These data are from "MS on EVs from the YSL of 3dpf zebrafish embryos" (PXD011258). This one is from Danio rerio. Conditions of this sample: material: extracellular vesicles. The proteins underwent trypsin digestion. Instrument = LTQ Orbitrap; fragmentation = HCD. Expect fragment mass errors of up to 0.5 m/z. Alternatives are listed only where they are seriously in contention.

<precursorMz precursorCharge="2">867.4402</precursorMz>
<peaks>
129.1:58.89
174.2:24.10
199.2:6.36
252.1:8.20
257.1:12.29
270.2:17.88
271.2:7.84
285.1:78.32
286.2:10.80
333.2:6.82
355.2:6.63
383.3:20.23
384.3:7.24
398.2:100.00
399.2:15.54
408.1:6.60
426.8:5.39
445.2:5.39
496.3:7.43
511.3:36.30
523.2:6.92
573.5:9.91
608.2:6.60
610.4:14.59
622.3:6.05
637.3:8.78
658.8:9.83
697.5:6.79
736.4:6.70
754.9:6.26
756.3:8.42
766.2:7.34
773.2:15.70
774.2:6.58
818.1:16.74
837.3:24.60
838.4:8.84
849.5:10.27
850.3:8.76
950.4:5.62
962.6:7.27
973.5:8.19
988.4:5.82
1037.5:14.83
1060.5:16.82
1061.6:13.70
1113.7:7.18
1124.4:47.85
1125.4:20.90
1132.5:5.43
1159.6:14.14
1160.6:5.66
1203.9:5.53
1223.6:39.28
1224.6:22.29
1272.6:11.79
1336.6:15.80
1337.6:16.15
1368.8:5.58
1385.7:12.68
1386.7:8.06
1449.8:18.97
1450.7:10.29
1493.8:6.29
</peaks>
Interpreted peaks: {"y3 +NM(ox)K": 408.1, "y4 +D": 523.2, "y5 +N": 637.3, "y6 +E": 766.2, "y7 +A": 837.3, "y8 +I": 950.4, "y9 +S": 1037.5, "y10 +S": 1124.4, "y11 +V": 1223.6, "y12 +I": 1336.6, "y13 +L": 1449.8, "b2 +(cam)-VQ": 285.1, "b3 +L": 398.2, "b4 +I": 511.3, "b5 +V": 610.4, "b6 +S": 697.5, "a1": 129.1, "a2": 257.1, "b3 13C": 399.2, "y7 13C": 838.4, "y10 13C": 1125.4, "y11 13C": 1224.6, "y12 13C": 1337.6, "y13 13C": 1450.7}
Call: (cam)-VQLIVSSIAENDNM(ox)K - 70%; none of these - 30%